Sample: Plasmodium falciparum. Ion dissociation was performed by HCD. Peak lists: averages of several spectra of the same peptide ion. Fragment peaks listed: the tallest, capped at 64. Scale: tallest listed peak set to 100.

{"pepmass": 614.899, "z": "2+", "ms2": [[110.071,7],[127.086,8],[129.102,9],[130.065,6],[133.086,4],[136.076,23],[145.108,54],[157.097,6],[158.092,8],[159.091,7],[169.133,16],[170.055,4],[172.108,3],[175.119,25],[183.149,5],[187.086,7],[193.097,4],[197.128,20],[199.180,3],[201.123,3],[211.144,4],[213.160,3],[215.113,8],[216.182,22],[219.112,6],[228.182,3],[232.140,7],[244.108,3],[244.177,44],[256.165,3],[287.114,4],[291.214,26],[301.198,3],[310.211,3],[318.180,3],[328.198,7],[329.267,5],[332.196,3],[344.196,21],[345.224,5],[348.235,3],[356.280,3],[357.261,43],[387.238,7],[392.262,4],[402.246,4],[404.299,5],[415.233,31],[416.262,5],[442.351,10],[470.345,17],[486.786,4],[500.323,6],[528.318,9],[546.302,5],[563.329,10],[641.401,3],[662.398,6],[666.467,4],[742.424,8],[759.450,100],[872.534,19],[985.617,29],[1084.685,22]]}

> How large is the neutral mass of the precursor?
Applying (m/z − 1.00728) × 2 yields 1227.783 Da.

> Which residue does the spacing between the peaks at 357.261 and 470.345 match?
The observed gap, 113.084, agrees with the residue mass of leucine or isoleucine (L/I), 113.084.

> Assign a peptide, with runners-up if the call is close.
(itraq4)-VLIPVFALGR 0.99

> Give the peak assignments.
759.45 = y7+; 145.11 = tag ion; 244.18 = b1+; 357.26 = b2+; 415.23 = int. PVFA; 985.62 = y9+; 175.12 = y1+; 216.18 = a1+; 344.20 = int. PVF; 197.13 = int. PV; 872.53 = y8+; 470.35 = b3+; 169.13 = int. PV-CO; 563.33 = y5+; 442.35 = a3+; 528.32 = int. PVFAL; 215.11 = y2-NH3+; 158.09 = y1-NH3+; 742.42 = y7-NH3+; 328.20 = y3-NH3+; 232.14 = y2+; 662.40 = y6+; 219.11 = int. FA; 416.26 = y4+; 345.22 = y3+; 183.15 = int. IP-CO; 546.30 = y5-NH3+; 329.27 = a2+; 211.14 = int. IP; 666.47 = b5+; 310.21 = int. IPV; 318.18 = int. VFA; 332.20 = int. FAL

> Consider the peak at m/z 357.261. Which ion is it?
m/z 357.261 represents b2+, namely the first 2 residues (VL), charge 1+.